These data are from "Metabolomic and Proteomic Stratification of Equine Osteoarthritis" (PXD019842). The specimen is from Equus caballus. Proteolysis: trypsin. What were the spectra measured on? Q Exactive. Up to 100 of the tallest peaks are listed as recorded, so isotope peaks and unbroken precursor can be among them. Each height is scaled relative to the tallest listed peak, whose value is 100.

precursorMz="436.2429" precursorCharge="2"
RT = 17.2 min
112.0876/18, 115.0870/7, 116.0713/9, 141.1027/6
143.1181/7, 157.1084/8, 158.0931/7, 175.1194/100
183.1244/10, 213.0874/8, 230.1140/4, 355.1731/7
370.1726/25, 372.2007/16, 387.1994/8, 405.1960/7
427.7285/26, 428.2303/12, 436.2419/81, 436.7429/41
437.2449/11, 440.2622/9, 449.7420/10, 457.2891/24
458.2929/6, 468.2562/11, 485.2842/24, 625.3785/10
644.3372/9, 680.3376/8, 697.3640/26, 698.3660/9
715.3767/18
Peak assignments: y1 (175.1194), y3 (387.1994), y6 (644.3372), y7 (715.3767), b4 (372.2007), b5 (485.2842), b7 (697.3640), y1-H2O (157.1084), y1-NH3 (158.0931), y3-NH3 (370.1726), b4-NH3 (355.1731), b5-NH3 (468.2562), b7-NH3 (680.3376), a5 (457.2891), prec-NH3^2 (427.7285), prec^2 (436.2419), internal-PD (213.0874), Imm-R-NH3 (112.0876), prec-NH3^2+i (428.2303), prec^2+i (436.7429), prec^2+2i (437.2449), a5+i (458.2929), b7+i (698.3660)
Proposed peptide: RASGIPDR (0.99)
Calculated mass: 870.4672 Da
Precursor mass error: +4.7 ppm
Share of listed intensity explained: 87%
Backbone bonds with an ion: 5 of 7
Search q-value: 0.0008
Precursor neutral mass: 870.471 Da
Order not fixed by the main ion series: S3-G4, P6-D7